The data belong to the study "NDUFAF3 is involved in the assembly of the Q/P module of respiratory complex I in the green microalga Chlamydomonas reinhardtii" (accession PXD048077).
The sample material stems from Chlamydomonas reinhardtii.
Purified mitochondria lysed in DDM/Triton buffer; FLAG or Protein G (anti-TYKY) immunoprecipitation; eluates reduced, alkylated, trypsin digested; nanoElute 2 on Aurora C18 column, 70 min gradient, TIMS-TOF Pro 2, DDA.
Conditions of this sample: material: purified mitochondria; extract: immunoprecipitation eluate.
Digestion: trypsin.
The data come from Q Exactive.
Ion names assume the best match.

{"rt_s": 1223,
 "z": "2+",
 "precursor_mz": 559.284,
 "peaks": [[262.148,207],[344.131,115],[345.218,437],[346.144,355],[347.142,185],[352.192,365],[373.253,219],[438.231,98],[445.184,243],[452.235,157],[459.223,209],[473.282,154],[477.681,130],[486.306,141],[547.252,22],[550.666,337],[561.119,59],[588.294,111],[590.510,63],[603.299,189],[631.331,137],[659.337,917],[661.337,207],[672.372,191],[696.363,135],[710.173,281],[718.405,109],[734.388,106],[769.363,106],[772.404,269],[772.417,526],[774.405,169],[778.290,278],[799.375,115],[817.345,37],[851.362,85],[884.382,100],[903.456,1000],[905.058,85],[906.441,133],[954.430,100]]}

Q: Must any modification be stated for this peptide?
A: None.

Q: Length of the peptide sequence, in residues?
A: The peptide is 10 residues long.

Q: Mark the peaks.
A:
y8	903.456
y6	659.337
y7	772.417
y3	345.218
b3	346.144
b4	459.223
y8++	452.235
y5	588.294
b9-NH3	954.430

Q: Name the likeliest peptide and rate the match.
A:
1) DVMLADQPTK: 0.99

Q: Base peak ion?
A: The m/z 903.456 peak is y8, meaning the last 8 residues (MLADQPTK), charge 1+.

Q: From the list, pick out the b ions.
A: b3 and b4.

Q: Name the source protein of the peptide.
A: 3-oxoacyl-[acyl-carrier-protein] reductase (CHLRE_12g495850v5, A8JDL8), residues 220 to 229.

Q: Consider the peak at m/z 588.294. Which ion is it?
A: That peak, m/z 588.294, is y5: the last 5 residues (DQPTK), charge 1+.